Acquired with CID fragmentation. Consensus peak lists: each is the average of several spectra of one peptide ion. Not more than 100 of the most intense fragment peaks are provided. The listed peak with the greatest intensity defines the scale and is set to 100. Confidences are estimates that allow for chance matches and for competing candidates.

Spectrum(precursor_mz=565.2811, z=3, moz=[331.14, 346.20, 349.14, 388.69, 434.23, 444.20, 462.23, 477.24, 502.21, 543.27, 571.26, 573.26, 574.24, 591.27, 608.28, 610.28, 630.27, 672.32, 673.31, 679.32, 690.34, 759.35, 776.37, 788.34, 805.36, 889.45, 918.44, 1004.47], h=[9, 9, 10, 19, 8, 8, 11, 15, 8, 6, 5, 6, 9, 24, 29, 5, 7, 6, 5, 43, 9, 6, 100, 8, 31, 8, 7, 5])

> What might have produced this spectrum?
FSNLEVDLPAMMAQK (99%)

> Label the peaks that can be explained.
b(3)-H2O+ 331.14
y(3)+ 346.20
b(3)+ 349.14
y(7)++ 388.69
a(4)+ 434.23
int. SNLE 444.20
b(4)+ 462.23
y(4)+ 477.24
int. PAMMA 502.21
y(10)-H2O++ 543.27
b(5)-H2O+ 573.26
b(5)-NH3+ 574.24
b(5)+ 591.27
y(5)+ 608.28
int. PAMMAQ 630.27
b(6)-H2O+ 672.32
b(6)-NH3+ 673.31
y(6)+ 679.32
b(6)+ 690.34
y(7)-NH3+ 759.35
y(7)+ 776.37
b(7)-NH3+ 788.34
b(7)+ 805.36
y(8)+ 889.45
b(8)+ 918.44
y(9)+ 1004.47

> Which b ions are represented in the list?
b3, b4, b5, b6, b7 and b8.